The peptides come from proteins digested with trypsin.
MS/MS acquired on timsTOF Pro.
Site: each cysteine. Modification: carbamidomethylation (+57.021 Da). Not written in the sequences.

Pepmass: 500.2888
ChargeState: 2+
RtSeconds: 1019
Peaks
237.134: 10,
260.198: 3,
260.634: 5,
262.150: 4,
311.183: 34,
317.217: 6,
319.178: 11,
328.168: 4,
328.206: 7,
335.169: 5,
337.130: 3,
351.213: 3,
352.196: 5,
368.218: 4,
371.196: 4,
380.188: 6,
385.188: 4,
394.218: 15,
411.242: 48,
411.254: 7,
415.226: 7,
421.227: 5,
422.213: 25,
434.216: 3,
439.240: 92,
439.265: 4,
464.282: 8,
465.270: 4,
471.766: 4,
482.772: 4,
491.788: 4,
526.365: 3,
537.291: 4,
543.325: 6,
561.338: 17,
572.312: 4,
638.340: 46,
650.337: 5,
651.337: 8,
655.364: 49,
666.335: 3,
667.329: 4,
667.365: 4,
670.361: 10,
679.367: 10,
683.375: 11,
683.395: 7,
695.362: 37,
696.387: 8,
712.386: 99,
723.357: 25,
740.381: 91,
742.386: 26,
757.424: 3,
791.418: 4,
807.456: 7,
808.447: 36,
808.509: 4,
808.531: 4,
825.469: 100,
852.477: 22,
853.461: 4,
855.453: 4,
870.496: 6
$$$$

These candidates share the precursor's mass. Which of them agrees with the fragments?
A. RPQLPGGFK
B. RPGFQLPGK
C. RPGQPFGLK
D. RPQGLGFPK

Option C, RPGQPFGLK. A count of matched b and y ions gives 1 for A, 2 for B, 8 for C and 3 for D.

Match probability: 0.99
Peak labels: y2 at 260.198, y3 at 317.217, y4 at 464.282, y5 at 561.338, b3 at 311.183, b4 at 439.240, b7 at 740.381, b8 at 853.461, b2-NH3 at 237.134, b4-H2O at 421.227, b4-NH3 at 422.213, b6-NH3 at 666.335, b7-NH3 at 723.357, a4 at 411.242, a7 at 712.386, a8 at 825.469